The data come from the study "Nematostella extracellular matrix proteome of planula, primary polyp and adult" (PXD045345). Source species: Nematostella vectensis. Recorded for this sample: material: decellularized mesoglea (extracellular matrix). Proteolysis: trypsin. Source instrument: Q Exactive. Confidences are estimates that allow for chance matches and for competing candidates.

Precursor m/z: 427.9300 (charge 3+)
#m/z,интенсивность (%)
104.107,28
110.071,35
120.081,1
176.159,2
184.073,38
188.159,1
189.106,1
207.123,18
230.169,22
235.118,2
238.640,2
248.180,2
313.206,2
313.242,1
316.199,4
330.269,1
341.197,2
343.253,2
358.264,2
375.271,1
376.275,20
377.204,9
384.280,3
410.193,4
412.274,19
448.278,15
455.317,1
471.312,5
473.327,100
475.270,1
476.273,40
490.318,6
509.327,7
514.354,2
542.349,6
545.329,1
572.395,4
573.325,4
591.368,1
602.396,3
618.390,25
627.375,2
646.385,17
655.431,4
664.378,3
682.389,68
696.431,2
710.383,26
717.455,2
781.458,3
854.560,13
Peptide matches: {"[TMT6plex]-M[Oxidation]VPHVPK[TMT6plex]": "confident, 99%"}
Chemical formula: C53[13C]8H102N12[15N]2O13S | Calculated mass: 1280.7681 Da | Intensity explained: 70% | Backbone bonds with an ion: 6 of 6 | Neutral mass: 1280.768 Da | Specificity: one end was not made by the enzyme | Order not fixed by the main ion series: none
Fragment annotation: 376.275 (y1), 473.327 (y2), 572.395 (y3), 377.204 (b1), 476.273 (b2), 573.325 (b3), 710.383 (b4), 358.264 (y1-H2O), 455.317 (y2-H2O), 412.274 (b2-CH4SO), 509.327 (b3-CH4SO), 646.385 (b4-CH4SO), 448.278 (a2), 545.329 (a3), 682.389 (a4), 207.123 (int(PH-CO)), 235.118 (int(PH)), 110.071 (imm H), 230.169 (whole tag)